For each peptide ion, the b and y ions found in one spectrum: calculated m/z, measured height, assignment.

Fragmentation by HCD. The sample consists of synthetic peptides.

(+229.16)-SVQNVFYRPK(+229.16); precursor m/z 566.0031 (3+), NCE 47
237.168  3 [y2²⁺] / 317.202  49 [b1] / 376.276  46 [y1] / 416.271  45 [b2] / 470.284  2 [y5²⁺] /
473.328  100 [y2] / 544.329  54 [b3] / 629.430  2 [y3] / 640.869  3 [y8²⁺] / 658.372  68 [b4] /
757.441  19 [b5] / 792.493  2 [y4] / 904.509  7 [b6] / 939.561  6 [y5] / 1038.630  3 [y6] /
1152.673  5 [y7] / 1223.673  2 [b8] / 1280.731  3 [y8]

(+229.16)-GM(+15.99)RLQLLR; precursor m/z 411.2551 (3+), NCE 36
175.119  100 [y1] / 201.147  1 [y3²⁺] / 287.192  15 [b1] / 288.203  26 [y2] / 295.668  2 [b3²⁺] /
321.719  1 [y5²⁺] / 352.210  1 [b4²⁺] / 399.769  29 [y6²⁺] / 401.287  48 [y3] / 416.239  9 [b5²⁺] /
434.227  3 [b2] / 472.781  3 [b6²⁺] / 473.287  3 [y7²⁺] / 529.346  47 [y4] / 642.430  32 [y5]

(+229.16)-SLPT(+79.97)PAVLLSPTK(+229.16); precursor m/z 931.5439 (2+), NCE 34
317.202  33 [b1] / 376.276  19 [y1] / 430.286  100 [b2] / 477.323  2 [y2] / 527.339  3 [b3] /
574.376  64 [y3] / 577.871  1 [y9²⁺] / 661.408  45 [y4] / 708.353  5 [b4] / 716.904  2 [y11²⁺] /
773.446  2 [y12²⁺] / 774.492  19 [y5] / 876.443  2 [b6] / 887.576  21 [y6] / 975.511  3 [b7] /
986.645  7 [y7] / 1057.682  2 [y8] / 1088.595  2 [b8] / 1154.735  50 [y9] / 1201.679  2 [b9] /
1432.801  5 [y11]

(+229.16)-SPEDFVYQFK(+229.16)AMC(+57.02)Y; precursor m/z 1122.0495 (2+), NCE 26
317.202  51 [b1] / 342.112  4 [y2] / 473.152  2 [y3] / 543.298  12 [b3] / 658.325  100 [b4] /
805.393  11 [b5] / 850.458  45 [b10²⁺] / 885.977  31 [b11²⁺] / 901.447  15 [y5] / 904.461  24 [b6] /
951.497  47 [b12²⁺] / 963.952  24 [y13²⁺] / 1031.513  41 [b13²⁺] / 1048.516  14 [y6] / 1067.525  15 [b7] /
1176.574  13 [y7] / 1195.583  9 [b8] / 1339.638  16 [y8] / 1342.652  5 [b9] / 1585.774  14 [y10]

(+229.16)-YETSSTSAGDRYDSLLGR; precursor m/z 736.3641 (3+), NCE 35
175.119  84 [y1] / 232.140  17 [y2] / 393.234  15 [b1] / 490.270  64 [y8²⁺] / 522.276  29 [b2] /
545.341  100 [y5] / 623.324  17 [b3] / 655.328  8 [y12²⁺] / 660.367  26 [y6] / 692.831  12 [b11²⁺] /
710.356  30 [b4] / 749.368  9 [y14²⁺] / 797.388  28 [b5] / 823.431  37 [y7] / 831.876  85 [b13²⁺] /
843.408  24 [y16²⁺] / 875.392  37 [b14²⁺] / 898.436  13 [b6] / 907.929  13 [y17²⁺] / 931.934  23 [b15²⁺] /
985.468  14 [b7] / 988.476  17 [b16²⁺] / 1016.987  26 [b17²⁺] / 1228.553  30 [b10]

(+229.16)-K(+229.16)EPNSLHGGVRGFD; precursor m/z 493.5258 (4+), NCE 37
134.045  7 [y1] / 281.113  2 [y2] / 294.218  7 [b1²⁺] / 358.739  25 [b2²⁺] / 407.265  8 [b3²⁺] /
422.252  4 [b7³⁺] / 422.707  29 [y8²⁺] / 441.259  5 [b8³⁺] / 460.266  9 [b9³⁺] / 464.287  54 [b4²⁺] /
507.803  100 [b5²⁺] / 564.345  34 [b6²⁺] / 587.428  2 [b1] / 593.304  3 [y5] / 628.313  3 [y12²⁺] /
650.326  10 [y6] / 689.896  1 [b9²⁺] / 707.347  69 [y7] / 716.471  2 [b2] / 844.406  18 [y8]

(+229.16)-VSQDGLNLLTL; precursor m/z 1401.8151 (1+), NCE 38
233.150  2 [y2] / 329.239  53 [b1] / 416.271  30 [b2] / 544.329  21 [b3] / 659.356  100 [b4] /
716.378  53 [b5] / 829.462  30 [b6] / 943.505  95 [b7] / 1056.589  27 [b8] / 1169.673  8 [b9]

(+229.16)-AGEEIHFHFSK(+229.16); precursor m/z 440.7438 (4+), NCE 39
120.081  100 [imm F] / 301.207  14 [b1] / 344.526  5 [y6³⁺] / 358.229  28 [b2] / 374.221  13 [y4²⁺] /
376.276  46 [y1] / 433.732  32 [b6²⁺] / 447.755  5 [y5²⁺] / 463.308  94 [y2] / 487.271  54 [b3] /
507.266  6 [b7²⁺] / 516.285  6 [y6²⁺] / 610.376  40 [y3] / 616.314  63 [b4] / 729.398  42 [b5] /
747.435  17 [y4] / 866.457  12 [b6] / 894.503  3 [y5] / 1013.525  5 [b7]

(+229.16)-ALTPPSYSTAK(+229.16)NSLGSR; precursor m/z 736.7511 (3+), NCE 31
175.119  13 [y1] / 262.151  2 [y2] / 301.207  26 [b1] / 319.172  4 [y3] / 414.291  28 [b2] /
432.257  3 [y4] / 495.798  2 [y7²⁺] / 515.339  58 [b3] / 519.289  3 [y5] / 531.317  4 [y8²⁺] /
581.841  4 [y9²⁺] / 625.357  5 [y10²⁺] / 633.331  5 [y6] / 706.888  5 [y11²⁺] / 750.404  2 [y12²⁺] /
788.461  9 [b11²⁺] / 796.477  7 [b6] / 798.931  12 [y13²⁺] / 845.482  7 [b12²⁺] / 847.457  100 [y14²⁺] /
888.998  6 [b13²⁺] / 897.981  28 [y15²⁺] / 945.540  8 [b14²⁺] / 954.523  18 [y16²⁺] / 959.540  3 [b7] /
974.051  5 [b15²⁺] / 1017.567  15 [b16²⁺] / 1046.572  2 [b8] / 1061.626  3 [y8] / 1147.620  2 [b9] /
1162.674  4 [y9] / 1249.706  5 [y10] / 1412.770  2 [y11] / 1499.802  2 [y12] / 1693.907  5 [y14]

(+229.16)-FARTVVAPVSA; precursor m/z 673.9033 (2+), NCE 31
177.087  30 [y2] / 276.155  2 [y3] / 373.208  40 [y4] / 377.239  5 [b1] / 402.750  6 [b5²⁺] /
444.245  11 [y5] / 448.276  2 [b2] / 452.284  15 [b6²⁺] / 487.803  46 [b7²⁺] / 536.329  69 [b8²⁺] /
585.863  100 [b9²⁺] / 604.377  2 [b3] / 629.379  65 [b10²⁺] / 804.493  2 [b5] / 903.561  9 [b6] /
970.568  3 [y10] / 974.598  29 [b7] / 1170.720  8 [b9]

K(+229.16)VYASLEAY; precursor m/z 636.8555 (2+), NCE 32
182.081  53 [y1] / 253.118  21 [y2] / 346.221  18 [b4²⁺] / 389.737  17 [b5²⁺] / 446.279  11 [b6²⁺] /
457.334  50 [b2] / 510.800  11 [b7²⁺] / 546.319  19 [b8²⁺] / 620.397  52 [b3] / 691.434  59 [b4] /
778.466  100 [b5] / 891.550  35 [b6] / 1020.593  45 [b7] / 1091.630  6 [b8]

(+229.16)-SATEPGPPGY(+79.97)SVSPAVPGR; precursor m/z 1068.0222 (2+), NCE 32
175.119  6 [y1] / 232.140  2 [y2] / 317.202  9 [b1] / 329.193  74 [y3] / 388.239  14 [b2] /
428.262  9 [y4] / 489.287  18 [b3] / 499.299  2 [y5] / 596.352  24 [y6] / 618.330  100 [b4] /
682.324  7 [y13²⁺] / 683.383  12 [y7] / 715.382  5 [b5] / 759.361  9 [y15²⁺] / 772.404  20 [b6] /
782.452  2 [y8] / 869.457  5 [b7] / 1112.514  1 [y10] / 1169.535  2 [y11] / 1266.588  6 [y12] /
1353.593  1 [b11] / 1363.641  10 [y13] / 1420.662  6 [y14] / 1452.661  4 [b12] / 1517.715  49 [y15] /
1539.693  3 [b13] / 1707.783  3 [b15] / 1747.805  3 [y17] / 1806.851  11 [b16]

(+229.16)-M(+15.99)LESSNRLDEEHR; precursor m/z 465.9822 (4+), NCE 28
156.593  2 [y2²⁺] / 175.119  4 [y1] / 221.114  2 [y3²⁺] / 285.635  2 [y4²⁺] / 312.178  9 [y2] /
377.206  36 [b1] / 385.855  2 [y9³⁺] / 414.866  8 [y10³⁺] / 441.220  5 [y3] / 477.741  1 [y7²⁺] /
490.290  39 [b2] / 534.763  7 [y8²⁺] / 570.263  4 [y4] / 578.279  24 [y9²⁺] / 619.332  6 [b3] /
621.795  100 [y10²⁺] / 646.329  3 [b9²⁺] / 685.290  1 [y5] / 686.316  10 [y11²⁺] / 710.851  2 [b10²⁺]

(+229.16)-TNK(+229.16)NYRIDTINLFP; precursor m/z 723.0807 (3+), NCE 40
116.071  57 [y1] / 263.139  14 [y2] / 331.218  3 [b1] / 445.261  2 [b2] / 458.784  2 [b4²⁺] /
540.316  2 [b5²⁺] / 618.367  6 [b6²⁺] / 674.909  1 [b7²⁺] / 732.422  41 [b8²⁺] / 782.946  19 [b9²⁺] /
839.488  11 [b10²⁺] / 896.510  100 [b11²⁺] / 916.562  2 [b4] / 953.052  5 [b12²⁺]